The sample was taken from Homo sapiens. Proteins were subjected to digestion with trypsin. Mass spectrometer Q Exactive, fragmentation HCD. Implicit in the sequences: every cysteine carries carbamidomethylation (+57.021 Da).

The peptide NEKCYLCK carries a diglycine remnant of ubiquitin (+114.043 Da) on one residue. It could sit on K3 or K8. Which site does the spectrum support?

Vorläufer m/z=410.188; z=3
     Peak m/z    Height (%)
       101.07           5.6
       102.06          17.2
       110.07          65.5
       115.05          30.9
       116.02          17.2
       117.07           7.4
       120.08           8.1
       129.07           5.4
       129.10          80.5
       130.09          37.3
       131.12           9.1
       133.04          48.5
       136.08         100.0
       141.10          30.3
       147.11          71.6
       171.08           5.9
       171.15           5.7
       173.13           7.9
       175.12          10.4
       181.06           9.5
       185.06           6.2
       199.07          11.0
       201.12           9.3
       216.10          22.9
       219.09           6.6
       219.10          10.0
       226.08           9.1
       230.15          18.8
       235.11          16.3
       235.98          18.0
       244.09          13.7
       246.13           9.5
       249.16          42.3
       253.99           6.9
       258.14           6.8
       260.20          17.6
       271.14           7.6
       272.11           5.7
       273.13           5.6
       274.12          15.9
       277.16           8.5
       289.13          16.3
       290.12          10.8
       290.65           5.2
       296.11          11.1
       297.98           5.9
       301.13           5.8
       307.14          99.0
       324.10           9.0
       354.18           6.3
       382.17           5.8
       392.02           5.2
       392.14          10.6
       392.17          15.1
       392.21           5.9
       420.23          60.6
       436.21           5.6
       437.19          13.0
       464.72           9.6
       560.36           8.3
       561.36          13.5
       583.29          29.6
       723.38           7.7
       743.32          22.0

Ion evidence (y1 at 147.11, y2 at 307.14 and y3 at 420.23) fits K3, not K8. Site = K3; peptide = NEK[GG]CYLCK.

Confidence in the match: confident
Matched peaks:
* 147.11 = y1
* 307.14 = y2
* 420.23 = y3
* 583.29 = y4
* 743.32 = y5
* 244.09 = b2
* 129.10 = y1-H2O
* 130.09 = y1-NH3
* 289.13 = y2-H2O
* 290.12 = y2-NH3
* 226.08 = b2-H2O
* 235.11 = b3-NH3 2+
* 216.10 = a2
* 246.13 = internal-LC-CO
* 249.16 = internal-YL-CO
* 274.12 = internal-LC
* 277.16 = internal-YL
* 296.11 = internal-CY-CO
* 324.10 = internal-CY
* 437.19 = internal-CYL
* 102.06 = Imm-E
* 133.04 = Imm-C(cam)
* 136.08 = Imm-Y